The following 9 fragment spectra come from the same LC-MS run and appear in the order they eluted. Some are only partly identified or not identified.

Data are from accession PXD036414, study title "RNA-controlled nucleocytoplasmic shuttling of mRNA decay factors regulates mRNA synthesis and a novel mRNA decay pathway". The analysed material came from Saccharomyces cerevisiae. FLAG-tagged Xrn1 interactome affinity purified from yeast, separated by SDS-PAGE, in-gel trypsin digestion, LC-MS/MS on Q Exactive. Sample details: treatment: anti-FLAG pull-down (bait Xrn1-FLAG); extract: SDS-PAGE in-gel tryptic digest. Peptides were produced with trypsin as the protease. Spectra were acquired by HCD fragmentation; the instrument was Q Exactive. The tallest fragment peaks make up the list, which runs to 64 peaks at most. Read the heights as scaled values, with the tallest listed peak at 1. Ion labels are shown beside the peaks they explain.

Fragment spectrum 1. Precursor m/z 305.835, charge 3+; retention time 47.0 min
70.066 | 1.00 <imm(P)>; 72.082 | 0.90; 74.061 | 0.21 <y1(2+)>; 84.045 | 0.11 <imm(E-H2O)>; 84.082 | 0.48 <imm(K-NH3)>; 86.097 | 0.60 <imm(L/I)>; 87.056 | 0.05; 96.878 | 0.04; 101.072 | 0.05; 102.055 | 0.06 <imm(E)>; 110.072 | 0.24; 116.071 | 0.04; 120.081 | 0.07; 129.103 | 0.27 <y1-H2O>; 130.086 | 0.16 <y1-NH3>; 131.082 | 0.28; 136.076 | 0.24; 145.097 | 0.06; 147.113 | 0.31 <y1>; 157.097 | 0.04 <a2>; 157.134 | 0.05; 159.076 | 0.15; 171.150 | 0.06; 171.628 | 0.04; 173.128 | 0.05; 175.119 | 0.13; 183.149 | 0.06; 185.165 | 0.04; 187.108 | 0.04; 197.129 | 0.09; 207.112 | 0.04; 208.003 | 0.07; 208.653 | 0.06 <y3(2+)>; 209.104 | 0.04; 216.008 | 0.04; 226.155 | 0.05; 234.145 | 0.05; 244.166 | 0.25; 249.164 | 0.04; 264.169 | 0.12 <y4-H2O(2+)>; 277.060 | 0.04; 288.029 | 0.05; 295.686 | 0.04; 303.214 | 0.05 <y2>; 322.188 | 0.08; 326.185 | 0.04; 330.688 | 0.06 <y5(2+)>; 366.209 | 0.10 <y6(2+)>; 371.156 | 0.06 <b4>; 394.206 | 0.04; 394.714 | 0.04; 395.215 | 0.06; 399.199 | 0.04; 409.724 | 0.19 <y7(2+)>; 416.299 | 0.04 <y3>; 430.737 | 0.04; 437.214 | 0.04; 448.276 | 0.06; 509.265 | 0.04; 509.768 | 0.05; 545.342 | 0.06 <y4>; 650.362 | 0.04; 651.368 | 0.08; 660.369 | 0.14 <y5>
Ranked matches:
  PSADELRK: secure
Share of listed intensity explained: 51%
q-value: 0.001
Termini: one end was not made by the enzyme

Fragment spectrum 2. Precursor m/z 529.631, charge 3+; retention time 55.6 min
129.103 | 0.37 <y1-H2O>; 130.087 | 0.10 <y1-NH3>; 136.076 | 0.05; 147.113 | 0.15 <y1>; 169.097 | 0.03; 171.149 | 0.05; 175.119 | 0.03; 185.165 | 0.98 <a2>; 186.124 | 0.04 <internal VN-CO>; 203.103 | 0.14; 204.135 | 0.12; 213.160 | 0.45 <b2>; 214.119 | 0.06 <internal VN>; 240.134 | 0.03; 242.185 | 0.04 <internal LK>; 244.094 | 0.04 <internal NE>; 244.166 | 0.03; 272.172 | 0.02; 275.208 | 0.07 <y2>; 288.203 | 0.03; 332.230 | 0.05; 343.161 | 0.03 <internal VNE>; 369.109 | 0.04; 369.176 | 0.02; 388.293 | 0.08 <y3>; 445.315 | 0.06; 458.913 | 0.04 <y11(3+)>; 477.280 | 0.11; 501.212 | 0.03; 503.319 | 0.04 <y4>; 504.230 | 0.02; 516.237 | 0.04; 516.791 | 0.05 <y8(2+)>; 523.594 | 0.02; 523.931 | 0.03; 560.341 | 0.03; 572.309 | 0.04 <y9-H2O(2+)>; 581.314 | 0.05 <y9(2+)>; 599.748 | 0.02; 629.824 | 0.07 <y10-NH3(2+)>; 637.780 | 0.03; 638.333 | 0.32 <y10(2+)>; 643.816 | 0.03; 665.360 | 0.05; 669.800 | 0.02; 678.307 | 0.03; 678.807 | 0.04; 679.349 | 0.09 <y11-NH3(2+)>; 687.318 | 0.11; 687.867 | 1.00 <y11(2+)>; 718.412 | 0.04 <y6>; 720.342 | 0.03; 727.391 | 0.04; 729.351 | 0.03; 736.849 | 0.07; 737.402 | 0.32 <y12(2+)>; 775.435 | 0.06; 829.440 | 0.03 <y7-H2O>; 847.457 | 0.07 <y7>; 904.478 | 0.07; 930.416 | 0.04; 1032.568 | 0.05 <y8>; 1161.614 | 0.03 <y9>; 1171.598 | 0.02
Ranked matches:
  IVVNEK[Carbamidomethyl]ESQDLKK: favoured
  IVVNEKESQDLK[Carbamidomethyl]K: outside chance
Localization is not certain.

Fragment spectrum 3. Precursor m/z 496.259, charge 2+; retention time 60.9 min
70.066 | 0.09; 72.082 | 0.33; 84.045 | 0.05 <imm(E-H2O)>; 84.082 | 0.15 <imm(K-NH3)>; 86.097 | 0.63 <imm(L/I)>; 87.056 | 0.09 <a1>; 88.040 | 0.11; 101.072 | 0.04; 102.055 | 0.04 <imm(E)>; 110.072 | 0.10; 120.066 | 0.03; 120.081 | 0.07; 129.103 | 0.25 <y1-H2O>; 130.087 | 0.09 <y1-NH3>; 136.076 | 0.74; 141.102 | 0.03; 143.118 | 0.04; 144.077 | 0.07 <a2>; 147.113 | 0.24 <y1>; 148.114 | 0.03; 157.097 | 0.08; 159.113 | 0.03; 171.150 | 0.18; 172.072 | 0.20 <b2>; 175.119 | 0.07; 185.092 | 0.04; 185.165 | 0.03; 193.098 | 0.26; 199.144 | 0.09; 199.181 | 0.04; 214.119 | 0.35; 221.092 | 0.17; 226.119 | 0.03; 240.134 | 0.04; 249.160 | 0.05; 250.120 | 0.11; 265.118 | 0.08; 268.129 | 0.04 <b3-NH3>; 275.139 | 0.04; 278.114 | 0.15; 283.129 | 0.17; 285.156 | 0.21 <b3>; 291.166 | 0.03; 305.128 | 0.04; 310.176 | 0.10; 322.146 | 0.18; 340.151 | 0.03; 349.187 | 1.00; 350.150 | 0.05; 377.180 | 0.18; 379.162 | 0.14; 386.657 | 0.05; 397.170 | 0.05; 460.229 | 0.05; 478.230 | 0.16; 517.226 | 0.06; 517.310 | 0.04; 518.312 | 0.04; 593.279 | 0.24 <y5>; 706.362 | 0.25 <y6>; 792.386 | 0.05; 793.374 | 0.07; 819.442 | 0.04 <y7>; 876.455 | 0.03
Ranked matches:
  NGLISETEK selected as M+1: secure
Share of listed intensity explained: 30%
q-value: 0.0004
From protein: Eukaryotic initiation factor 4F subunit p130 (TIF4632, P39936)

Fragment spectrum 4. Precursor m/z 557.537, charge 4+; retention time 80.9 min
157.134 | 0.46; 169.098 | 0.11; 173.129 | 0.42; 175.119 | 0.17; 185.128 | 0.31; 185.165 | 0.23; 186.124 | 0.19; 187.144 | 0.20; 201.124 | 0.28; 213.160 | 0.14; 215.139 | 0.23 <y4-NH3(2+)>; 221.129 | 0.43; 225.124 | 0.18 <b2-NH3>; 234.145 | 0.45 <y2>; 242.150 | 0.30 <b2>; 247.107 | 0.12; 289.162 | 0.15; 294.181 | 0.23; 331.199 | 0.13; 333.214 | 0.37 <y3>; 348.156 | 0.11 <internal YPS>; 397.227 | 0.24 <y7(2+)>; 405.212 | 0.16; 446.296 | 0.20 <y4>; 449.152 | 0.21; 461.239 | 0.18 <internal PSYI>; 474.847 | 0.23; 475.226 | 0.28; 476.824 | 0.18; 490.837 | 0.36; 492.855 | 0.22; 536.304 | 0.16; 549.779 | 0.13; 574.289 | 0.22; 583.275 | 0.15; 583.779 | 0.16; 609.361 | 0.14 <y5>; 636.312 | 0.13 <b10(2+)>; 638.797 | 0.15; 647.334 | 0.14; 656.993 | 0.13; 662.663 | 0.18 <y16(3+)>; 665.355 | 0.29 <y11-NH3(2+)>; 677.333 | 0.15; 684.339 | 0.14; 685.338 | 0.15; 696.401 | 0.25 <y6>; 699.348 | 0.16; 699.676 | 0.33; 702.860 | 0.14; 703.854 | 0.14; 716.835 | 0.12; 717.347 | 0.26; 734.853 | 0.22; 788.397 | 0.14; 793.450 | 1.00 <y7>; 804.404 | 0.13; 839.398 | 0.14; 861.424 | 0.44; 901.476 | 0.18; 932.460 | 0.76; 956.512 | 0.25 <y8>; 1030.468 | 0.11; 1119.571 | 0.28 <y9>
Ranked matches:
  LQMDH[Carbamidomethyl]QAVKYYPSYIVSK: outside chance
  LQMDHQAVK[Carbamidomethyl]YYPSYIVSK: outside chance
  LQMD[Carbamidomethyl]HQAVKYYPSYIVSK: outside chance
  LQM[Carbamidomethyl]DHQAVKYYPSYIVSK: outside chance
Localization is not certain.

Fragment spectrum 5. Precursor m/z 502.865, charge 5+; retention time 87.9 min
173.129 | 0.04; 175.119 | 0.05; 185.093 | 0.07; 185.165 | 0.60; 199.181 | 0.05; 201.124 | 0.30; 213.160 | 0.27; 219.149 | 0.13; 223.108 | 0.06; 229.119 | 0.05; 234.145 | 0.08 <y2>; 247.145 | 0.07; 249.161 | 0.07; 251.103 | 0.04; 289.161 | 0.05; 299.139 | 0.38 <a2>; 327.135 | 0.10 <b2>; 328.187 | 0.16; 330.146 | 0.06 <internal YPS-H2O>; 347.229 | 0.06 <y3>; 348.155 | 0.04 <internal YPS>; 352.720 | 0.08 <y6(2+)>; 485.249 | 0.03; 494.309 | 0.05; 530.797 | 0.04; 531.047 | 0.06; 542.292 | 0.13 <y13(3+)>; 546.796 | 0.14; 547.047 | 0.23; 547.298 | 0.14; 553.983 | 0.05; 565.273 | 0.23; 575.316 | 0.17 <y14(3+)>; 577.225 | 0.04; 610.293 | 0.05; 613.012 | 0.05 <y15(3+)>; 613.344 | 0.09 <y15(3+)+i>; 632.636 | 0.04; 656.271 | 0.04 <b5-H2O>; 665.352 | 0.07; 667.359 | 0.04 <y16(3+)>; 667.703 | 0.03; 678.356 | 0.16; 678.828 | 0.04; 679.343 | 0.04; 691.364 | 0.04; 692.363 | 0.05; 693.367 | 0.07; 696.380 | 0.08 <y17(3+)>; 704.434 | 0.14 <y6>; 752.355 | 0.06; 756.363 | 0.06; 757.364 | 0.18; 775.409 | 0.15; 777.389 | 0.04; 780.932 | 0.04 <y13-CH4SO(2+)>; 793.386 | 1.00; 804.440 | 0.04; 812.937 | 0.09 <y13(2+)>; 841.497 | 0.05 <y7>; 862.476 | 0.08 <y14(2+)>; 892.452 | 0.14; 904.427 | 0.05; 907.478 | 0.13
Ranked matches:
  YYPSYIVSKNM[Oxidation]H[Carbamidomethyl]LHPLFLSK: outside chance
  YYPSYIVSK[Carbamidomethyl]NM[Oxidation]HLHPLFLSK: outside chance
Localization is not certain.

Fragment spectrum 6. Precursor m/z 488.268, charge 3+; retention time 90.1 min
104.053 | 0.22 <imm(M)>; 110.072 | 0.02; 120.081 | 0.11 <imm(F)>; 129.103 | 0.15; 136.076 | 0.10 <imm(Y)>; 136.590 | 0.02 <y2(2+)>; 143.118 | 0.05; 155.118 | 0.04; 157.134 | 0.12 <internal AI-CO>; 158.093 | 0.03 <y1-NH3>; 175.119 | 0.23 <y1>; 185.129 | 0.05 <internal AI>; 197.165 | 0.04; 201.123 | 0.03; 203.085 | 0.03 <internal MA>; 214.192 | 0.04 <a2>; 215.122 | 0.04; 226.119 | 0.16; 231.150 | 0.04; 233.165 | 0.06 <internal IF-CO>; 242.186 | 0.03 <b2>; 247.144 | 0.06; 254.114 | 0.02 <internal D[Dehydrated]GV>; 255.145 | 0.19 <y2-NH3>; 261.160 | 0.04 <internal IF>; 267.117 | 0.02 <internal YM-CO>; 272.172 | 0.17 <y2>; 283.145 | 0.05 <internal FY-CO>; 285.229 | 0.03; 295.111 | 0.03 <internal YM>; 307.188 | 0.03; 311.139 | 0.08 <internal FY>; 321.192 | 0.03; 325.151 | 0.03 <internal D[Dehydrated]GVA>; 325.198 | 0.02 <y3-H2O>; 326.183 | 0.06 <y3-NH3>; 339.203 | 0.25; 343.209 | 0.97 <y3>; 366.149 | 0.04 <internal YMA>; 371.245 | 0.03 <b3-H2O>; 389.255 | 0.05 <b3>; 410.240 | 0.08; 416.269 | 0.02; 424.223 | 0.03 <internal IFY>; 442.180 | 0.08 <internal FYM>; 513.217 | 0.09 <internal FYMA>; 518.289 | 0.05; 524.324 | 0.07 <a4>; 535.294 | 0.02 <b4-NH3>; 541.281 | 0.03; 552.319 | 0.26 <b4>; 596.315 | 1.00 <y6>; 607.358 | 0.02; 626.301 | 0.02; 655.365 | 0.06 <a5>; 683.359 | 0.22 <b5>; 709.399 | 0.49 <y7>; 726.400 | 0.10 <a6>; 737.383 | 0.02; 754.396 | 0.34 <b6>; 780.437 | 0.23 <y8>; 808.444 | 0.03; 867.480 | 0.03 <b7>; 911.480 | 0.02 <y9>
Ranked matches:
  KIFYMAID[Dehydrated]GVAPR: probable
Share of listed intensity explained: 82%
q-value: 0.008
From protein: 5'-3' exoribonuclease 1 (XRN1, P22147)

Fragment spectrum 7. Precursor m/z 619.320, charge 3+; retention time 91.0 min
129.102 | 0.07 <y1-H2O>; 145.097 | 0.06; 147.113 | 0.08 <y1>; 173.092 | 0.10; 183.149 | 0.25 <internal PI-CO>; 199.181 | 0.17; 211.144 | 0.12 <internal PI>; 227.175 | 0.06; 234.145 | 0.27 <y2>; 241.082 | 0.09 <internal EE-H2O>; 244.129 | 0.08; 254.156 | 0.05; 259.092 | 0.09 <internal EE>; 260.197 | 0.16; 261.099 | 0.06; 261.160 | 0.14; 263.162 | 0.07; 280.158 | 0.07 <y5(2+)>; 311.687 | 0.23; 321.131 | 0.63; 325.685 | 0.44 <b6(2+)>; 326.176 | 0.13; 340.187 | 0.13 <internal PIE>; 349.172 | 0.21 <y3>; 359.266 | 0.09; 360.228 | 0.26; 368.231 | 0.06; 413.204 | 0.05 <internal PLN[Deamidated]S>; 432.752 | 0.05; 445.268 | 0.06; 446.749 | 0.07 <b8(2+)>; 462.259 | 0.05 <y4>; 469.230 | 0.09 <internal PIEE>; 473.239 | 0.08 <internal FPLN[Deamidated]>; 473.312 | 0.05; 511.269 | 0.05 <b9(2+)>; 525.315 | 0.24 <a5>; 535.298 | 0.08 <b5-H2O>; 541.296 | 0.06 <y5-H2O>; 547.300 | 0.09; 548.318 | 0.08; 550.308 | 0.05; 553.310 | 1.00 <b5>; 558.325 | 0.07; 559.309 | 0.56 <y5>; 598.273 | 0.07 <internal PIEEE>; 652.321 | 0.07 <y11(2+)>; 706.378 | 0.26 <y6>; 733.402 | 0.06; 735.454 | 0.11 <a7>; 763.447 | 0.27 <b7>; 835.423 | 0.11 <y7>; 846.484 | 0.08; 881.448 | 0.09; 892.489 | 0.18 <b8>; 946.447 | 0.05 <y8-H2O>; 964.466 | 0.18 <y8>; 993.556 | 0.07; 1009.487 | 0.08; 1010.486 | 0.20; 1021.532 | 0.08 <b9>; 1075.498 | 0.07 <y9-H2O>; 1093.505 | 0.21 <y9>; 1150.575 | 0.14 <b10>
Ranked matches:
  ERGPIPIEEEFPLN[Deamidated]SK: secure
Share of listed intensity explained: 64%
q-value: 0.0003
From protein: 5'-3' exoribonuclease 1 (XRN1, P22147)

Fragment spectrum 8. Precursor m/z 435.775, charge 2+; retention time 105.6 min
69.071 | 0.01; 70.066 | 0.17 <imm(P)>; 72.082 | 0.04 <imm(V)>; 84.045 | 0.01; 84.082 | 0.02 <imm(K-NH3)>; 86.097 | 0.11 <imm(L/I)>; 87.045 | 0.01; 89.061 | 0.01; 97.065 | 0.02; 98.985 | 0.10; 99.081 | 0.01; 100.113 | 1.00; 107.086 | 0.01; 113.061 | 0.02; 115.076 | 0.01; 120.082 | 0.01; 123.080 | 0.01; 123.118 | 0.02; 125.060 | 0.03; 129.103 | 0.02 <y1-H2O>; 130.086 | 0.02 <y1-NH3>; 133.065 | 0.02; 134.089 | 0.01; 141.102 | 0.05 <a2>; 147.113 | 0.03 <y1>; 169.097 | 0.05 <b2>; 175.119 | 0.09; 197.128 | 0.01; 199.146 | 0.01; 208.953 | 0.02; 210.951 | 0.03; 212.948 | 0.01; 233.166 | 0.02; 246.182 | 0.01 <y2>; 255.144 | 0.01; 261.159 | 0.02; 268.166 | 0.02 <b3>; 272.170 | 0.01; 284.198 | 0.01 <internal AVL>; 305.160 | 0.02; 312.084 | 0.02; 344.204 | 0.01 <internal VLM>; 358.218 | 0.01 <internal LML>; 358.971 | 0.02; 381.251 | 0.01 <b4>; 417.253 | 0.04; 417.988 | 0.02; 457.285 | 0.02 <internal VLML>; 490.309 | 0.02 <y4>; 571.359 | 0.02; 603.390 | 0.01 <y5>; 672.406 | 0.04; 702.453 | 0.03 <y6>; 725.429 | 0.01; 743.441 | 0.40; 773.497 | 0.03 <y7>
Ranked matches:
  PAVLMLVK: favoured

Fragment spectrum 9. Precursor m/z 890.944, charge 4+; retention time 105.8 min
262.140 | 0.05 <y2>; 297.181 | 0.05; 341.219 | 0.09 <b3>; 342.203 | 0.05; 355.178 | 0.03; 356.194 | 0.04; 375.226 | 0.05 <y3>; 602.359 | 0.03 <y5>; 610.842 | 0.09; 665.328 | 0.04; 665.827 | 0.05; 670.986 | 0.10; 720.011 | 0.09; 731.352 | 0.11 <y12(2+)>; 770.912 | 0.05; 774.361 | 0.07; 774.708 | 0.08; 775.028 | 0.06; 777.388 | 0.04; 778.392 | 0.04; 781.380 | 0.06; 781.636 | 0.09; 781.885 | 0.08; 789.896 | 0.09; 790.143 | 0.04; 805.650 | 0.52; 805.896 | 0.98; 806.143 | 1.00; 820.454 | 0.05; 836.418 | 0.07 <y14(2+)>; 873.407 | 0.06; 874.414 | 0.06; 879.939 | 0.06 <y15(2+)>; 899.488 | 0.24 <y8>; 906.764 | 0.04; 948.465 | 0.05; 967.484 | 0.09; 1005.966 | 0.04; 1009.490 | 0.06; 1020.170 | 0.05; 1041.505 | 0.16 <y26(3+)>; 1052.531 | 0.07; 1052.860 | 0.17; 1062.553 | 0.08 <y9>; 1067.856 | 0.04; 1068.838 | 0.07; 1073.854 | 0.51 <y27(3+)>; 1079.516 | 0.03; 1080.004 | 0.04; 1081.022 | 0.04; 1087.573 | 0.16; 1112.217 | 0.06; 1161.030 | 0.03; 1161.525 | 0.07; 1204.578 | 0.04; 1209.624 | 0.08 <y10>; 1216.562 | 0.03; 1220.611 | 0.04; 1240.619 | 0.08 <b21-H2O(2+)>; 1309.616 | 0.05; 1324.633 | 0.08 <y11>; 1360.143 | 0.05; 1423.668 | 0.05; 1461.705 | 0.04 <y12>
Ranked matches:
  NLIPPAFRPLM[Oxidation]YDEQSPIHDFYPAEVQLDK selected as M+1: uncertain
  N[Deamidated]LIPPAFRPLM[Oxidation]YDEQSPIHDFYPAEVQLDK: outside chance
  NLIPPAFRPLM[Oxidation]YDEQ[Deamidated]SPIHDFYPAEVQLDK: outside chance
From protein: 5'-3' exoribonuclease 1 (XRN1, P22147)